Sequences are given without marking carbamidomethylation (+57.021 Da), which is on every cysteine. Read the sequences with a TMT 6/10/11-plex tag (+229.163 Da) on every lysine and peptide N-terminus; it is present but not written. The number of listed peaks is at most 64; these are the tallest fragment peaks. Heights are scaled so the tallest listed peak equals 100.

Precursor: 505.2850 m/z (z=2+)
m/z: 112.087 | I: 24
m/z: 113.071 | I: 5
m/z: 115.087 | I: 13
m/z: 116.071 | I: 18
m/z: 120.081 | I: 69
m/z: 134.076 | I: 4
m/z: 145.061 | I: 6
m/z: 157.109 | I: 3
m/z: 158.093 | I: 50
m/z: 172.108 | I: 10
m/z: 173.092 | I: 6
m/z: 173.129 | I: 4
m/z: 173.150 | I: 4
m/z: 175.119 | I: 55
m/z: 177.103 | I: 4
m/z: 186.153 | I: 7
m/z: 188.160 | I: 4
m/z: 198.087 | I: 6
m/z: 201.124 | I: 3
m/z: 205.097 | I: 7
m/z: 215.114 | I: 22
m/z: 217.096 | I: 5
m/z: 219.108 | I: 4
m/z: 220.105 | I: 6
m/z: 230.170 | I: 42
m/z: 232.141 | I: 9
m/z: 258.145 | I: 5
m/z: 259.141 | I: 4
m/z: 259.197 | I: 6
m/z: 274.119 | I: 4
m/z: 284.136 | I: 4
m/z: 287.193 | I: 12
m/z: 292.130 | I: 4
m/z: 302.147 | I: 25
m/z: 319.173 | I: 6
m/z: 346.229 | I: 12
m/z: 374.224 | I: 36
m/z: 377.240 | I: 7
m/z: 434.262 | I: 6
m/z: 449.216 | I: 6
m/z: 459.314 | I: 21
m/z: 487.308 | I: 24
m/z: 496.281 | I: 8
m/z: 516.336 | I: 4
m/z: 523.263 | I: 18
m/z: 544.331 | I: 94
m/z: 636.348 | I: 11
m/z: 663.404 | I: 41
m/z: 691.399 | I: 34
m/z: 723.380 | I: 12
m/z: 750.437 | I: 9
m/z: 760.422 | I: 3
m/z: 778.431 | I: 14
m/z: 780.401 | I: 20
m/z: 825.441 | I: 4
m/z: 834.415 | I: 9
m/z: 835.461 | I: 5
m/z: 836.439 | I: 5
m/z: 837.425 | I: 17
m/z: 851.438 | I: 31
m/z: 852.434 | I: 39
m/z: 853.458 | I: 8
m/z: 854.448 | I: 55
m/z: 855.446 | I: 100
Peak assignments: 175.12 (y1), 232.14 (y2), 319.17 (y3), 523.26 (y5), 636.35 (y6), 723.38 (y7), 287.19 (b1), 374.22 (b2), 487.31 (b3), 544.33 (b4), 691.40 (b5), 778.43 (b6), 157.11 (y1-18), 158.09 (y1-17), 215.11 (y2-17), 302.15 (y3-17), 449.22 (y4-17), 760.42 (b6-18), 259.20 (a1), 346.23 (a2), 459.31 (a3), 516.34 (a4), 663.40 (a5), 750.44 (a6), 496.28 (precursor-18^2), 145.06 (int SG), 173.13 (int SI-28), 177.10 (int GF-28), 201.12 (int SI), 205.10 (int GF), 258.15 (int SIG), 274.12 (int GFS-18), 292.13 (int GFS), 112.09 (immonium R-17), 120.08 (immonium F), 230.17 (intact tag)
Ranked matches: {"GSIGFSGR": 0.99}
Molecular formula: C41[13C]4H73N12[15N]O13; Calculated mass: 1008.5555 Da; Intensity explained: 64%; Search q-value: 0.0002; Protein: Viking, isoform A (vkg, Q9VMV5); Location: 915-922; Protein's organism: Drosophila melanogaster; Stretches of unproven order: none

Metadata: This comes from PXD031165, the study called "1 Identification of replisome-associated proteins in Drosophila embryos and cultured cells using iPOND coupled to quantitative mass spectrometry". Material from Drosophila melanogaster was analysed. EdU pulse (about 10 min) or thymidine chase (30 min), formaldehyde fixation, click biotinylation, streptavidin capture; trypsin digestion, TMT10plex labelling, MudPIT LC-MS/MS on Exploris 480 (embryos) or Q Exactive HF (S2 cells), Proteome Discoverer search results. Conditions of this sample: extract: iPOND streptavidin pull-down of EdU-labelled nascent chromatin; multiplexed conditions: EdU pulse and thymidine chase replicates. The peptides come from proteins digested with trypsin. Spectra were acquired by HCD fragmentation.